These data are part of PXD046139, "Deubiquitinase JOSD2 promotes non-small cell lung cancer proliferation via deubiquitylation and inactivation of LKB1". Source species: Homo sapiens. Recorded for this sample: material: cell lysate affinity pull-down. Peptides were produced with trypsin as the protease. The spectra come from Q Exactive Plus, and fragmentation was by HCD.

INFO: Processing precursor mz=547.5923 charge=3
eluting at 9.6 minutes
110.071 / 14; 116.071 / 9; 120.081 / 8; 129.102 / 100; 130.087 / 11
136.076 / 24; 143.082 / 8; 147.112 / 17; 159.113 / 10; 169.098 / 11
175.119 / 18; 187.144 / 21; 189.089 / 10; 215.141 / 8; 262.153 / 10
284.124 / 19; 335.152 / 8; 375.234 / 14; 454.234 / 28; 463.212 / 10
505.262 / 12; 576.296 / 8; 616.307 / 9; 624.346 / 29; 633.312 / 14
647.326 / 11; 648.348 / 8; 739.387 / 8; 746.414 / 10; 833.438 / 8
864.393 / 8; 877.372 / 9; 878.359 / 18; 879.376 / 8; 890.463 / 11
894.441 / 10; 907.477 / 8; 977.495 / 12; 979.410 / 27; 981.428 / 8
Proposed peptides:
* STDSSSVSGSLQQETK | 99%
Mods: none; Theoretical neutral mass: 1639.7537 Da; Protein: Caspase activity and apoptosis inhibitor 1 (CAAP1, Q9H8G2)
Fragment ions:
110.071 / 14 "n/a"; 116.071 / 9 "y2-17^2"; 120.081 / 8 "n/a"; 129.102 / 100 "y1-18"; 130.087 / 11 "y1-17"
136.076 / 24 "n/a"; 143.082 / 8 "n/a"; 147.112 / 17 "y1"; 159.113 / 10 "n/a"; 169.098 / 11 "n/a"
175.119 / 18 "n/a"; 187.144 / 21 "n/a"; 189.089 / 10 "b2"; 215.141 / 8 "n/a"; 262.153 / 10 "n/a"
284.124 / 19 "n/a"; 335.152 / 8 "n/a"; 375.234 / 14 "n/a"; 454.234 / 28 "n/a"; 463.212 / 10 "n/a"
505.262 / 12 "y4"; 576.296 / 8 "n/a"; 616.307 / 9 "n/a"; 624.346 / 29 "n/a"; 633.312 / 14 "y5"
647.326 / 11 "n/a"; 648.348 / 8 "n/a"; 739.387 / 8 "n/a"; 746.414 / 10 "y6"; 833.438 / 8 "y7"
864.393 / 8 "n/a"; 877.372 / 9 "n/a"; 878.359 / 18 "n/a"; 879.376 / 8 "n/a"; 890.463 / 11 "y8"
894.441 / 10 "n/a"; 907.477 / 8 "n/a"; 977.495 / 12 "y9"; 979.410 / 27 "n/a"; 981.428 / 8 "n/a"